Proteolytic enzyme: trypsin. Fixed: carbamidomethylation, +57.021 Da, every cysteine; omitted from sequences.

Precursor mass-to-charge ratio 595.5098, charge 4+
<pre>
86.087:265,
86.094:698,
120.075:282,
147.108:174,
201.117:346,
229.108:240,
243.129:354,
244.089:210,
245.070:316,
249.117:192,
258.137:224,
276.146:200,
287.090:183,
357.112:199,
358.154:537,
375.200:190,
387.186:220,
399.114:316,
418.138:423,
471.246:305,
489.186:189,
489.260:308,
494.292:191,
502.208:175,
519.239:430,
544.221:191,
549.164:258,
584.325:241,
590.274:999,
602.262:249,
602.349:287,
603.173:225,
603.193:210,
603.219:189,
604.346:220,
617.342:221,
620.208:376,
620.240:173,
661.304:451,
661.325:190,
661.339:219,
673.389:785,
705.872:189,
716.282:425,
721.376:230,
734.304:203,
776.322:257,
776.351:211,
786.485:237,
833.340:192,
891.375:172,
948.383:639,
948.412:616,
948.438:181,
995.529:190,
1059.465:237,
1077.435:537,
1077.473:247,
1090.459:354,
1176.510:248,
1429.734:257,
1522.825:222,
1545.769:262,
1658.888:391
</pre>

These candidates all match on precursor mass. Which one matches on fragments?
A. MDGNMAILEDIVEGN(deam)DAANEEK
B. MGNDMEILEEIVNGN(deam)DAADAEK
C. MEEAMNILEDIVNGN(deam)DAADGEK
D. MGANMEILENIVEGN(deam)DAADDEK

A, i.e. MDGNMAILEDIVEGN(deam)DAANEEK.

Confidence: 98%
What each peak is:
590.274 y5
86.094 imm L/I
948.383 y9
1077.435 y10
519.239 y4
716.282 b7-17
418.138 b4
620.208 b6
1090.459 b10
471.246 int. ILED
1176.510 y11
387.186 y3-18
776.351 y7
603.193 b6-17
661.325 y6
502.208 y4-17
891.375 y8